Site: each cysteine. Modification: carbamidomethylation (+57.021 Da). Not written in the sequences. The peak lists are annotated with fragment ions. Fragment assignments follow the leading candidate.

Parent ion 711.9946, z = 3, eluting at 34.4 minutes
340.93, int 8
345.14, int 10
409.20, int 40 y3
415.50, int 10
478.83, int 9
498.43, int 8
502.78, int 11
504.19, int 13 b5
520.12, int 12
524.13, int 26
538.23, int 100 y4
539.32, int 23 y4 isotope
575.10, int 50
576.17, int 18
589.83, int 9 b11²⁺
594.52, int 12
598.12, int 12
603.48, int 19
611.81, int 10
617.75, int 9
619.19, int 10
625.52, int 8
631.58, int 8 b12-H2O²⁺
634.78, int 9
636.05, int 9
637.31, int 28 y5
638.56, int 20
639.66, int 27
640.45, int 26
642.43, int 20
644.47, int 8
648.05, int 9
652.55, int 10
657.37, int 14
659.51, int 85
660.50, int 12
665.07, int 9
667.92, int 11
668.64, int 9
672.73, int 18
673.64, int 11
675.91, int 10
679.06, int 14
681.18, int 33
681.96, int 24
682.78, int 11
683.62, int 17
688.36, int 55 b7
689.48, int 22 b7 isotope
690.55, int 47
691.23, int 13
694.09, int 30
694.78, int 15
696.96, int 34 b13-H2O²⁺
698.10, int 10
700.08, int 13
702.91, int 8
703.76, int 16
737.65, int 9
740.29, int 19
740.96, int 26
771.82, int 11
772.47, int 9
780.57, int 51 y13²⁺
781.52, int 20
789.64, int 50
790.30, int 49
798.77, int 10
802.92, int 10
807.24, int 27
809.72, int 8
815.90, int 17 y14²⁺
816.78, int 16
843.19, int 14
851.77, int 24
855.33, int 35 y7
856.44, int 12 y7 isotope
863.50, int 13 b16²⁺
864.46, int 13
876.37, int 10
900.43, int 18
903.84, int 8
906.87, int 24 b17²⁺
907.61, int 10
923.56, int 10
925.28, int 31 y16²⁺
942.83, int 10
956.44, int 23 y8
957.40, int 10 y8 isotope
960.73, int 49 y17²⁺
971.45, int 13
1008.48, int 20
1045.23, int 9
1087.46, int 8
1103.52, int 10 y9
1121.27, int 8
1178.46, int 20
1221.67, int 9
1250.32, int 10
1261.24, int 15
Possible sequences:
1. DVAM(+15.99)AALTNQFTMSVESM(+15.99)R - 99%
Matched intensity: 32%
Backbone bonds with an ion: 12 of 18
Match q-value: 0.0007
Neutral mass: 2132.962 Da
Order not shown by the fragments: D1-V2, M4-A5, T8-Q10, M13-S14, M18-R19

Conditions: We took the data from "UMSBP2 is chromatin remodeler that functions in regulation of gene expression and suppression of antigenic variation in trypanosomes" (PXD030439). The origin of the sample is Trypanosoma brucei. Conditions of this sample: material: cell lysate; treatment: affinity pull-down with TbUMSBP2 bait; extract: high-salt eluate, SDS-PAGE gel band, tryptic digest. Peptides were produced with trypsin as the protease. Fragment spectra were generated by CID and measured on LTQ Orbitrap. Fragment masses are of low resolution, good to about 0.5 m/z.